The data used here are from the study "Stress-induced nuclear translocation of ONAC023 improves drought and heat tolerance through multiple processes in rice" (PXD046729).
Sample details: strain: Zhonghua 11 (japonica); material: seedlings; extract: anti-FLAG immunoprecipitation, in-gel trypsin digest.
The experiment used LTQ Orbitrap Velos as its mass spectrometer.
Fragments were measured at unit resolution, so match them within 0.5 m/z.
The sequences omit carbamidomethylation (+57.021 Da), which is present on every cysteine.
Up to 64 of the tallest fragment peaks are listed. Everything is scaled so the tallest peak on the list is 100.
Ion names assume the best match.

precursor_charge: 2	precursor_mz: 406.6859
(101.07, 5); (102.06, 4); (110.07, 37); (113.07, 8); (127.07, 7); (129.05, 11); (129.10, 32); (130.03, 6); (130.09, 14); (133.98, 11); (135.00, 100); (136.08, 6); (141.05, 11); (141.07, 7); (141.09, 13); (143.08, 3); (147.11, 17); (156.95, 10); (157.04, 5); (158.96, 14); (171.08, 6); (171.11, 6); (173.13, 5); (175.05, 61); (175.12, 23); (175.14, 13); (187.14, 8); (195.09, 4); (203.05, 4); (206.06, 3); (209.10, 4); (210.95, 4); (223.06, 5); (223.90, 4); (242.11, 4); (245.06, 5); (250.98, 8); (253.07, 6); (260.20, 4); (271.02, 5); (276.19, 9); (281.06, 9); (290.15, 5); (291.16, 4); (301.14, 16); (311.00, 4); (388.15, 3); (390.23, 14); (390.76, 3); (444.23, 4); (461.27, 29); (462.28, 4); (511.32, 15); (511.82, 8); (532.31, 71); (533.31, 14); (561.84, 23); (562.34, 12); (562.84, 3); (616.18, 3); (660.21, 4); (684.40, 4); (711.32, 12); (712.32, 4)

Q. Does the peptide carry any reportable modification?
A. Yes, the peptide has phosphorylation on S1.

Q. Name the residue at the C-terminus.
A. K, lysine.

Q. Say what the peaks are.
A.
532.31,y5
129.10,y1-H2O
461.27,y4
147.11,y1
511.32,b5-H3PO4
533.31,y5 M+1
158.96,immonium W
390.23,y3
281.06,b2
187.14,y2-NH3
253.07,a2
462.28,y4 M+1
444.23,y4-NH3

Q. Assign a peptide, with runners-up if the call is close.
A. S[Phospho]LAAWGK [99%]

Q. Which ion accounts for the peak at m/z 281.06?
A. m/z 281.06 = b2; the first 2 residues (SL), charge 1+.

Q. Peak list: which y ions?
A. y1, y3, y4 and y5.

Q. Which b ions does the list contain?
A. b2.